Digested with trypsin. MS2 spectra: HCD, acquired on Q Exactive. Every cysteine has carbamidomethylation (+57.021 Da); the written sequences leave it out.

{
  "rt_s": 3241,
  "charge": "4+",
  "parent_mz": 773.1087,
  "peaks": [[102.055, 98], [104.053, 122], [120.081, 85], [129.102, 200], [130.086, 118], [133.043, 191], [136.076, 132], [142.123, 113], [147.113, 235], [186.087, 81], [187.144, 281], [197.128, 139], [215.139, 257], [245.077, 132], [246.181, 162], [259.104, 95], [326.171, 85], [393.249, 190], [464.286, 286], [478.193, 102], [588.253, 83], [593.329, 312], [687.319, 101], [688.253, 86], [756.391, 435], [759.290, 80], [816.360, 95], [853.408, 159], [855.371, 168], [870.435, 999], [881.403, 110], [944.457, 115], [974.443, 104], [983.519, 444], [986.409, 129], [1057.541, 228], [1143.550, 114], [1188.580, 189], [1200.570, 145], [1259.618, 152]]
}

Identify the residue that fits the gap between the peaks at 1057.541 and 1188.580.
For a gap of 131.039, the match is methionine (M), with residue mass 131.040.

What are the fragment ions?
| m/z | ion |
|---|---|
| 147.11 | y1 +K |
| 246.18 | y2 +V |
| 393.25 | y3 +F |
| 197.13 | y3++ |
| 464.29 | y4 +A |
| 593.33 | y5 +E |
| 756.39 | y6 +Y |
| 870.44 | y7 +N |
| 983.52 | y8 +I |
| 1143.55 | y9 +C |
| 1200.57 | y10 +G |
| 215.14 | b2 +LT |
| 588.25 | b5 +EDE |
| 687.32 | b6 +V |
| 816.36 | b7 +E |
| 944.46 | b8 +K |
| 1057.54 | b9 +L |
| 1188.58 | b10 +M |
| 1259.62 | b11 +A |
| 129.10 | y1-H2O |
| 130.09 | y1-NH3 |
| 853.41 | y7-NH3 |
| 326.17 | b3-H2O |
| 187.14 | a2 |
| 186.09 | internal GQ |
| 245.08 | internal ED |
| 259.10 | internal SNG |
| 478.19 | internal NYEA |
| 102.06 | Imm-E |
| 104.05 | Imm-M |
| 120.08 | Imm-F |
| 133.04 | Imm-C(cam) |
| 136.08 | Imm-Y |

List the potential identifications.
LTEDEVEKLMAGQEDSNGCINYEAFVK (99%)

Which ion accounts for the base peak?
That peak, m/z 870.435, is y7: the last 7 residues (NYEAFVK), charge 1+.

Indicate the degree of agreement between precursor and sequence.
From the calculated m/z, 773.1074, an error of +1.7 ppm follows.